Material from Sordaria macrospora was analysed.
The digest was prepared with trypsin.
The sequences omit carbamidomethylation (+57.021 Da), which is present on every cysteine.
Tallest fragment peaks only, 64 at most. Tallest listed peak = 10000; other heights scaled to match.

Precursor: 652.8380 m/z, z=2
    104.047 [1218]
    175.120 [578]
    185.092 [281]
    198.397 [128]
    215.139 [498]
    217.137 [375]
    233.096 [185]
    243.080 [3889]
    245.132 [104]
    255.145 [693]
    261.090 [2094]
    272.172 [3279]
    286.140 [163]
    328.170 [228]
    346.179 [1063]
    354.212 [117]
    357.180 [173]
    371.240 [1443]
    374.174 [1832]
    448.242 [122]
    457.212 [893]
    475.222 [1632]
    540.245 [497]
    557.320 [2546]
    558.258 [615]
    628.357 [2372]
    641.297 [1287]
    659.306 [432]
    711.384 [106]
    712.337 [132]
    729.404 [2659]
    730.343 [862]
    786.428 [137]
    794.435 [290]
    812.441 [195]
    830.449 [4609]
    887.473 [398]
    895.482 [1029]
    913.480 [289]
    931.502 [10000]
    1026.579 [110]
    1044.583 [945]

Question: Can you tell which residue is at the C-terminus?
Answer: The residue is arginine (R).

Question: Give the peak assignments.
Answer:
175.120: y1
272.172: y2
371.240: y3
557.320: y4
628.357: y5
729.404: y6
830.449: y7
931.502: y8
1044.583: y9
261.090: b2
374.174: b3
475.222: b4
255.145: y2-17
354.212: y3-17
812.441: y7-18
913.480: y8-18
1026.579: y9-18
243.080: b2-18
457.212: b4-18
558.258: b5-18
659.306: b6-18
730.343: b7-18
233.096: a2
346.179: a3
215.139: int. IT
217.137: int. MI-28
245.132: int. MI

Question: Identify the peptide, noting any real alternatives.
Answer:
  (+42.01)-SMITTTAWVPR [confident, 99%]

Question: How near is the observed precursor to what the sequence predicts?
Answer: Theory gives m/z 652.8370; the error is then +1.5 ppm.

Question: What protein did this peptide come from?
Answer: PWP1 protein (SMACR_04289, A0A8S9A4A9), residues 2 to 12.

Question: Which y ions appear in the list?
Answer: y1, y2, y3, y4, y5, y6, y7, y8 and y9.

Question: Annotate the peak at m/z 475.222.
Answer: m/z 475.222 is identified as b4, representing the first 4 residues (SMIT), charge 1+.